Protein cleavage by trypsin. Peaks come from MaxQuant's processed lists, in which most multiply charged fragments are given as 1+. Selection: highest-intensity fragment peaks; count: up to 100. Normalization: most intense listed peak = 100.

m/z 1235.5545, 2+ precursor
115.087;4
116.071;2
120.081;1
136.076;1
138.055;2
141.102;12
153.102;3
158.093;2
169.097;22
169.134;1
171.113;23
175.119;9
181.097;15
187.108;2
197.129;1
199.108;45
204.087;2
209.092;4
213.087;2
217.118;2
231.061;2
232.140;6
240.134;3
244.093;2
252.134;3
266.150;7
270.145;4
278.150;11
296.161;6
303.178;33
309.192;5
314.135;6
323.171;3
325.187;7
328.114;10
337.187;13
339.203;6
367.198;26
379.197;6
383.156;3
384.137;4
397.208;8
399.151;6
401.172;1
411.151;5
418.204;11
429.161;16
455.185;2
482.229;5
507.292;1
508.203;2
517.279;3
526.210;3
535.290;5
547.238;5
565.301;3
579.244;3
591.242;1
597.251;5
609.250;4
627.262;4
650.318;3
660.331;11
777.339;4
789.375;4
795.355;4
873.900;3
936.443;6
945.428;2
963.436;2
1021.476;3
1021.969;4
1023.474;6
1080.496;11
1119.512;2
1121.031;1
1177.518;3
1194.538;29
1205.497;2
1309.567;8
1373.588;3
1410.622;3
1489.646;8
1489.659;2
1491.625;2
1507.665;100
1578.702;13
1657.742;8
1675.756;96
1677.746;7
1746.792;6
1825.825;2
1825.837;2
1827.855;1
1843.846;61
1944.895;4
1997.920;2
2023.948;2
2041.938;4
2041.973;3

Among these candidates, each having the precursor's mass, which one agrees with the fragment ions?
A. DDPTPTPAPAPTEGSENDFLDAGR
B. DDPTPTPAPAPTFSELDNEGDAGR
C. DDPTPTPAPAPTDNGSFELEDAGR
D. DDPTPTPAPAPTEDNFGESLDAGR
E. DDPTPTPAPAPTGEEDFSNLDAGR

C: DDPTPTPAPAPTDNGSFELEDAGR. The b and y ions that match come to 23 for A, 22 for B, 28 for C, 22 for D and 22 for E.

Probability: 99%
Marked peaks:
1507.665 → y(14)
1675.756 → y(16)
1843.846 → y(18)
199.108 → internal PT
303.178 → y(3)
1194.538 → y(11)
367.198 → internal PTPA
171.113 → internal PT-CO
169.097 → internal PA
429.161 → b(4)
181.097 → internal PT-H2O
337.187 → internal PAPA
1578.702 → y(15)
141.102 → internal PA-CO
660.331 → y(6)
418.204 → y(4)
1080.496 → y(10)
278.150 → internal PTP-H2O
328.114 → b(3)
175.119 → y(1)
397.208 → internal PTPT
1309.567 → y(12)
1657.742 → y(16)-H2O
266.150 → internal PAP
314.135 → internal DPT
936.443 → y(8)
232.140 → y(2)
1023.474 → y(9)
1746.792 → y(17)
296.161 → internal PTP
411.151 → b(4)-H2O
535.290 → internal PTPAPA
1944.895 → y(19)
789.375 → y(7)
795.355 → b(8)
2041.938 → y(20)
627.262 → b(6)
270.145 → internal TPA
609.250 → b(6)-H2O
777.339 → b(8)-H2O
873.900 → y(17)^2
252.134 → internal TPA-H2O
1021.476 → y(20)^2
240.134 → internal APA
565.301 → internal PTPTPA
1410.622 → y(13)
526.210 → b(5)
1373.588 → b(14)-NH3
1177.518 → y(11)-NH3
963.436 → b(10)
508.203 → b(5)-H2O
158.093 → y(1)-NH3
1825.837 → y(18)-H2O
1489.659 → y(14)-H2O
2023.948 → y(20)-H2O
244.093 → internal DAG
231.061 → b(2)
945.428 → b(10)-H2O
213.087 → internal DP
120.081 → immonium F